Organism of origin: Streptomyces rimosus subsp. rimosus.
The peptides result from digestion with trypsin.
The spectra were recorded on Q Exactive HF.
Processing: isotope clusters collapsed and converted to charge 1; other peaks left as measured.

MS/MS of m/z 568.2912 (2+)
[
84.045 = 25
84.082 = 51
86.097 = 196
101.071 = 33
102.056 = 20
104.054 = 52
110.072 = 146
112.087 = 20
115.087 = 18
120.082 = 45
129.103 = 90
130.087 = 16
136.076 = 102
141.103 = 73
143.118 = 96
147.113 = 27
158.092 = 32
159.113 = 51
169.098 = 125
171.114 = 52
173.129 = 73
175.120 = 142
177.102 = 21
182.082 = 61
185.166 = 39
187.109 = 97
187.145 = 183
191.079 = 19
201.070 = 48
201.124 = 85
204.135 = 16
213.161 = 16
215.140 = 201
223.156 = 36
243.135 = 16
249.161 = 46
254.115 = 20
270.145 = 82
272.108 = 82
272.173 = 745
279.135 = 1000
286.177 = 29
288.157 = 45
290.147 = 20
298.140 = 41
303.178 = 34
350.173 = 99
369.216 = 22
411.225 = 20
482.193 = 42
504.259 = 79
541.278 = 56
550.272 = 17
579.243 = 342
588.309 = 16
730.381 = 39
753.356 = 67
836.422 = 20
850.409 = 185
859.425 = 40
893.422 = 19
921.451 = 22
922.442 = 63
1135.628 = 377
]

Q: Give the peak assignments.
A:
- y1 +R, 175.120
- y2 +P, 272.173
- y5 +GPD, 541.278
- y7 +PD, 753.356
- y8 +P, 850.409
- y9 +A, 921.451
- b2 +TL, 215.140
- b3 +A, 286.177
- y1-NH3, 158.092
- a2, 187.145
- PDGPD internal, 482.193
- PPDGPD internal, 579.243
- imm. L/I, 86.097
- imm. R-NH3, 112.087

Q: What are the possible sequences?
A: TLAPPDGPDPR (high, 99%)